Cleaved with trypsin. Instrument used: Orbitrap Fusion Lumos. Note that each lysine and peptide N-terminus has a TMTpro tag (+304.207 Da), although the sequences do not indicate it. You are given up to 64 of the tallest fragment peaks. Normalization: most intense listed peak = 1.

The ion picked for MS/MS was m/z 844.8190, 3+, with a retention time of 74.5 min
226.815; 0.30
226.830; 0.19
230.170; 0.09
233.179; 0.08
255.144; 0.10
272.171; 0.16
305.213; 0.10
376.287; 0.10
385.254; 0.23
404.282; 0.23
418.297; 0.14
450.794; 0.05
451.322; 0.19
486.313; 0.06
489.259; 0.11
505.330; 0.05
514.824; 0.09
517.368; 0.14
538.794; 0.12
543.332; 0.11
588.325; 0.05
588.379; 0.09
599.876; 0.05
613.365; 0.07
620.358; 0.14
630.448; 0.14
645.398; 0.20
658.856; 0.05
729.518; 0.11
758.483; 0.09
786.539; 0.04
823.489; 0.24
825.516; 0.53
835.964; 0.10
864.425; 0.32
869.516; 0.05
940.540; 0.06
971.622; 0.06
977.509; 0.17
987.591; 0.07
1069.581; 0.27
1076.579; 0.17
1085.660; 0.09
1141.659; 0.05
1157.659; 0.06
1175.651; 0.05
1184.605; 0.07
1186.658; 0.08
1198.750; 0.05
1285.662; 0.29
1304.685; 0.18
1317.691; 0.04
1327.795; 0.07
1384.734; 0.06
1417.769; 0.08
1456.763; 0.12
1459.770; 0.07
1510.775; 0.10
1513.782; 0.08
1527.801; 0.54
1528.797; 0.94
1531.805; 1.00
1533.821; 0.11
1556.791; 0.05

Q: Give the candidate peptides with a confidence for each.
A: IVIVGGGAGGLEM[Oxidation]ATQLGHK (0.99)

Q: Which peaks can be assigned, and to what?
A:
* 305.213 = intact tag
* 418.297 = b1
* 451.322 = y1
* 517.368 = b2
* 588.379 = y2
* 630.448 = b3
* 645.398 = y3
* 658.856 = y9-H2O++
* 729.518 = b4
* 758.483 = y4
* 786.539 = b5
* 823.489 = precursor-CH4SO+++
* 869.516 = y5-NH3
* 971.622 = b8
* 987.591 = y6
* 1085.660 = b10
* 1141.659 = y8-CH4SO
* 1198.750 = b11
* 1317.691 = y9-NH3
* 1327.795 = b12
Another precursor seems to contribute: VTDEDLVVEIPR/2 at m/z 844.97, with y2 272.171, y3 385.254, b2 505.330, y5 613.365, b3 620.358, y7 825.516, b5 864.425, y8 940.540, b6 977.509, y9 1069.581, b7 1076.579, b8 1175.651, y11 1285.662, b9 1304.685, b10 1417.769